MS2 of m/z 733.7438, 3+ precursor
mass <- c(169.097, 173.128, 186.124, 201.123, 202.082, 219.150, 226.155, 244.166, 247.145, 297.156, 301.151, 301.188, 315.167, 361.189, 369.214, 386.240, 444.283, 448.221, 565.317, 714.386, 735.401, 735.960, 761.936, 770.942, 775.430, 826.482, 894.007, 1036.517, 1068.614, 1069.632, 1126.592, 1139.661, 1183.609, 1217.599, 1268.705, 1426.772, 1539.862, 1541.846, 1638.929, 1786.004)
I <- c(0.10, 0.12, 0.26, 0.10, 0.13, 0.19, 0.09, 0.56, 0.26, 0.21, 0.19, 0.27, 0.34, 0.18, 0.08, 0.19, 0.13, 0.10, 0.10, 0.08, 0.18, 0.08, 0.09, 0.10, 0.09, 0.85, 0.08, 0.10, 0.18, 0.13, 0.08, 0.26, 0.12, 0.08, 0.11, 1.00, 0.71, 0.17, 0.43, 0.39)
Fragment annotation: y2 = 244.166, y4 = 444.283, y7 = 826.482, y9 = 1068.614, y10 = 1139.661, y11 = 1268.705, y13 = 1426.772, y14 = 1539.862, y15 = 1638.929, y16 = 1786.004, b2 = 201.123, b3 = 315.167, y2-H2O = 226.155, b3-H2O = 297.156, a2 = 173.128, int SN = 202.082, int VF-CO = 219.150, int VF = 247.145, int SNV = 301.151, int NVF = 361.189, int SNVF = 448.221
Best hit: LSNVFVIGTEAGK(+57.02)PWVSLPK, leaning
Measured neutral mass: 2198.210 Da

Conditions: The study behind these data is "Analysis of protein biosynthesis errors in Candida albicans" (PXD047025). In terms of species, the sample is from Candida albicans. The sample: strain: T0; genotype: wild type; material: cells; medium: YPD; time: exponential phase (OD 1.0-1.5). The protein sample was treated with trypsin for digestion. Instrument: Q Exactive.